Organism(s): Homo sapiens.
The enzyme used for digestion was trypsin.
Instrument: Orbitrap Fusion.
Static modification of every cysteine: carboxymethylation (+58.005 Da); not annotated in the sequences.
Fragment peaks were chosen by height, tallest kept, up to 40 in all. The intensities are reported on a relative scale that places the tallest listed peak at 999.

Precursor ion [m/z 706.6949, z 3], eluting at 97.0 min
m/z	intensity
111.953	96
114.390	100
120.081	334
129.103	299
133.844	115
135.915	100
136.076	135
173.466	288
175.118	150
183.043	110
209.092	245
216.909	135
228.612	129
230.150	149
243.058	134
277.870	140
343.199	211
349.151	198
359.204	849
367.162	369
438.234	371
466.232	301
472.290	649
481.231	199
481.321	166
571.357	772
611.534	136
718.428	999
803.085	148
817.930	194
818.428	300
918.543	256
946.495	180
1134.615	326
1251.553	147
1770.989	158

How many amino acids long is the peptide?
19 amino acid residues.

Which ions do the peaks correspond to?
y1 +R	175.118
y3 +PS	359.204
y4 +L	472.290
y5 +V	571.357
y6 +F	718.428
y8 +SL	918.543
y10 +TD	1134.615
y14^2	817.930
y17^2 +TGV	946.495
b2-H2O	209.092
b4-H2O	367.162
b5-H2O	466.232
internal KT	230.150
imm. F	120.081
y14^2 13C	818.428

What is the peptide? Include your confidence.
EPTGVEENKTDSLFVLPSR [99%]

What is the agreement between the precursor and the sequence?
The calculated m/z is 706.6953, so the error is -0.6 ppm.

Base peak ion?
Identity of m/z 718.428: y6 - the last 6 residues (FVLPSR), charge 1+.

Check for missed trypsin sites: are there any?
No cut occurred after K9, so the count is 1.

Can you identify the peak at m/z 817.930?
Assignment for m/z 817.930: y14^2, i.e. the last 14 residues (EENKTDSLFVLPSR), charge 2+.